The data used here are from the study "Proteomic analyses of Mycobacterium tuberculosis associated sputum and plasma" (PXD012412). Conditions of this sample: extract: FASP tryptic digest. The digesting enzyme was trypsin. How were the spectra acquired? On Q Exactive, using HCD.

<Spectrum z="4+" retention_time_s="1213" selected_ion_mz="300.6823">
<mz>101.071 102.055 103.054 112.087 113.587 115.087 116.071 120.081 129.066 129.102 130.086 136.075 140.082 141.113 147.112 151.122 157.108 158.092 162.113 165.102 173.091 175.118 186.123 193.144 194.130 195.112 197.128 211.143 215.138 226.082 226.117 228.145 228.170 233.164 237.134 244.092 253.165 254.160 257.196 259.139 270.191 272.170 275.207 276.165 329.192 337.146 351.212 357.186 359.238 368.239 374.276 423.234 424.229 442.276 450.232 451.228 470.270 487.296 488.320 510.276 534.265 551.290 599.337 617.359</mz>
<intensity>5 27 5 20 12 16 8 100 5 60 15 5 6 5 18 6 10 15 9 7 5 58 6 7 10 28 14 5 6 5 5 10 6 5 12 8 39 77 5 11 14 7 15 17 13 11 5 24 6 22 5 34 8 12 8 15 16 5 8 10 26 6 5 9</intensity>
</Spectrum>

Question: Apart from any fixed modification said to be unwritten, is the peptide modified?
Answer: No, none to report.

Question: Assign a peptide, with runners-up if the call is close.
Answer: LRAEIENVKK
Match confidence: 0.99

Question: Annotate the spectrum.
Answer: 102.055 is imm. E | 112.087 is imm. R-NH3 | 129.102 is y1-H2O | 130.086 is y1-NH3 | 147.112 is y1 | 162.113 is b3-H2O++ | 253.165 is b2-NH3 | 257.196 is y2-H2O | 270.191 is b2 | 275.207 is y2 | 374.276 is y3 | 442.276 is a4 | 470.270 is b4 | 488.320 is y4 | 617.359 is y5

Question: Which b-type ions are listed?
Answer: b2 and b4.